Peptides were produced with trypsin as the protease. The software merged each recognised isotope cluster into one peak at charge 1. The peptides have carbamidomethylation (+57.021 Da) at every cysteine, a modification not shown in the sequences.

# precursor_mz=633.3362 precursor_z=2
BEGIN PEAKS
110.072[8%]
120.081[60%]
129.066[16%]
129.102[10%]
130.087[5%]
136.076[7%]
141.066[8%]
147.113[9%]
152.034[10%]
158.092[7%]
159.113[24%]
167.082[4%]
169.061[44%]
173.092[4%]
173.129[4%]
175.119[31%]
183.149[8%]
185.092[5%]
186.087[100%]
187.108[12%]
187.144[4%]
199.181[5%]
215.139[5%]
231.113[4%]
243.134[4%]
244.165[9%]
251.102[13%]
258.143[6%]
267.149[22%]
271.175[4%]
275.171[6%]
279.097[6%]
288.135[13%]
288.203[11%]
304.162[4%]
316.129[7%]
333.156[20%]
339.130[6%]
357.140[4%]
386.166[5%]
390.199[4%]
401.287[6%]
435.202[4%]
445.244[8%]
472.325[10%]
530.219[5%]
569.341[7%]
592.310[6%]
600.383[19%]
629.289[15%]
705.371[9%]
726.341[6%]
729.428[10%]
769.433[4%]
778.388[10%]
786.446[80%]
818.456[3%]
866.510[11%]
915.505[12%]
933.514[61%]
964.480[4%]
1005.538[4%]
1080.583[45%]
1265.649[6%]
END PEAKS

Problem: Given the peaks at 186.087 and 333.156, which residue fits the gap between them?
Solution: The separation is 147.069, consistent with phenylalanine (F) at residue mass 147.068.

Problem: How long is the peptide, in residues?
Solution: The peptide is 11 residues long.

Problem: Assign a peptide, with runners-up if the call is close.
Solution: GQFFGEQALLR, probability 99%

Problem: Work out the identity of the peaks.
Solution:
ion	m/z
imm. F	120.081
a2	158.092
b2-NH3	169.061
y1	175.119
b2	186.087
y2-NH3	271.175
y2	288.203
b3-NH3	316.129
b3	333.156
internal GEQA	386.166
y3	401.287
y4	472.325
y5	600.383
y6	729.428
y7	786.446
y8-H2O	915.505
y8	933.514
y9	1080.583

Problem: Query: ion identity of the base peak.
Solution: That's b2 at m/z 186.087, in other words the first 2 residues (GQ), charge 1+.

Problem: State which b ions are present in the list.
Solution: b2 and b3.

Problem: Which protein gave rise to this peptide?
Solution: cGMP-dependent protein kinase (LOC118267167, A0A9R0F1G5, Spodoptera frugiperda), residues 344 to 354; it is shared, with other genes numbering 1.